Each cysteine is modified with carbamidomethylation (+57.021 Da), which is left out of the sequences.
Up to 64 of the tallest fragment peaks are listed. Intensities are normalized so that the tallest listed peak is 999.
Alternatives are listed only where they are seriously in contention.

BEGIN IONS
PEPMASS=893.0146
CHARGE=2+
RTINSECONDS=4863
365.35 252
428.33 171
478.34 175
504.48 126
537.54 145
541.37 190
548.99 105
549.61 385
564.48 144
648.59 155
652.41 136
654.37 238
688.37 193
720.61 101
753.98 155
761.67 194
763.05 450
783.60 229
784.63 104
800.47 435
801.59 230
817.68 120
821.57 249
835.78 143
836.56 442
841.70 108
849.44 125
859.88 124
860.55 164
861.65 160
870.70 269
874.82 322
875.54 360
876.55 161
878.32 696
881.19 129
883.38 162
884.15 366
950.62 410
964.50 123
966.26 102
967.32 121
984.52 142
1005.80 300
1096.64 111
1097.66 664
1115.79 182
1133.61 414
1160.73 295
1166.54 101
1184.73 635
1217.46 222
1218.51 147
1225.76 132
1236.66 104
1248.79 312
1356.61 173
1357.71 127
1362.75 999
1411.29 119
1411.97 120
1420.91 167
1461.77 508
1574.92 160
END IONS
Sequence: LPIVNDQDELVAIIAR[Label:13C(6)]
How sure: 99%
Modifications: a heavy SILAC label on R16 | Elemental formula: C73[13C]6H135N21O25 | Calculated monoisotopic mass: 1784.0139 Da | Error: +0.4 ppm | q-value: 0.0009 | Neutral mass: 1784.015 Da
Fragment assignments:
mz,ion
365.35,y3
478.34,y4
537.54,b5
549.61,y5
648.59,y6
652.41,b6
761.67,y7
836.56,y15++
884.15,parent-H2O++
1005.80,y9
1115.79,y10-H2O
1133.61,y10
1236.66,b11
1248.79,y11
1362.75,y12
1420.91,b13
1461.77,y13
1574.92,y14

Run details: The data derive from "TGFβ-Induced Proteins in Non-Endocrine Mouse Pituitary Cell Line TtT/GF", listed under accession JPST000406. Species: Mus musculus. Digested with trypsin. Acquisition instrument: LTQ Orbitrap. Fragments were measured at unit resolution, so match them within 0.5 m/z.